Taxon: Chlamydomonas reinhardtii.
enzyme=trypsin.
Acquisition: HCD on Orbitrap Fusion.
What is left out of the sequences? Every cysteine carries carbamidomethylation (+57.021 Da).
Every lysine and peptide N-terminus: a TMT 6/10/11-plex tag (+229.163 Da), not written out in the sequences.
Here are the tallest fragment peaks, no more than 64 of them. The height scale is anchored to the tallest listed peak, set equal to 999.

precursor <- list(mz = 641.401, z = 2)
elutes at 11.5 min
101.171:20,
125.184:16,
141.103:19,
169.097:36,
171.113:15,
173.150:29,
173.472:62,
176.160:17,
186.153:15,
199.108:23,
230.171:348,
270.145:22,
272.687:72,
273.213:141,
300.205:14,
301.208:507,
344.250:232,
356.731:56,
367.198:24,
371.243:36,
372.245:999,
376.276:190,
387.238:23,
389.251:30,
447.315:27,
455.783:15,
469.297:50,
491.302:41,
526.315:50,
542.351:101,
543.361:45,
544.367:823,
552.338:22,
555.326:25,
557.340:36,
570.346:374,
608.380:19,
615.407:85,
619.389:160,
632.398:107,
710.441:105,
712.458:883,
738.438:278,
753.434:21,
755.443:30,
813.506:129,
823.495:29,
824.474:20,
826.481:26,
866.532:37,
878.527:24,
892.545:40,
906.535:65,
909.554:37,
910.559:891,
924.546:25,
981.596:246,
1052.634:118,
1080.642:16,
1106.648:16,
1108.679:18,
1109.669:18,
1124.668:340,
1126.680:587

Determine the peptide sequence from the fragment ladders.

Neutral mass 1280.787 Da (precursor m/z 641.401, 2+).

y series | from C-terminus | start H2O + H+ (19.018):
y1 376.276: +357.258 = K(+229.16)
y2 447.315: +71.039 = A
y3 544.367: +97.052 = P
y4 615.407: +71.040 = A
y5 712.458: +97.051 = P
y6 813.506: +101.048 = T
y7 910.559: +97.053 = P
y8 981.596: +71.037 = A
Beyond the last y ion, up to the whole peptide (MH+): 300.20 = A with the terminal +229.16

b ladder from the N-terminus, baseline proton = 1.007:
b1 301.208: +300.201 = A with the terminal +229.16
b2 372.245: +71.037 = A
b3 469.297: +97.052 = P
b4 570.346: +101.049 = T
b6 738.438: +168.092 = a mass that would fit A + P
b8 906.535: +168.097 = a mass that would fit A + P
The whole peptide (MH+ - H2O) lies 357.25 above the last b ion, matching K(+229.16)

The peptide assignment is AAPTPAPAK, for which the calculated mass is 1280.786 Da.

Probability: 99%
Fragment matches: 376.28 is y1, 447.32 is y2, 544.37 is y3, 615.41 is y4, 712.46 is y5, 356.73 is y5^2+, 813.51 is y6, 910.56 is y7, 455.78 is y7^2+, 981.60 is y8, 491.30 is y8^2+, 301.21 is b1, 372.25 is b2, 469.30 is b3, 570.35 is b4, 738.44 is b6, 906.54 is b8, 892.55 is y7-H2O, 552.34 is b4-H2O, 273.21 is a1, 344.25 is a2, 542.35 is a4, 710.44 is a6, 878.53 is a8, 632.40 is prec-H2O^2+, 141.10 is internal AP-CO, 169.10 is internal AP, 171.11 is internal PT-CO, 199.11 is internal PT, 270.15 is internal APT, 367.20 is internal APTP, 230.17 is tag ion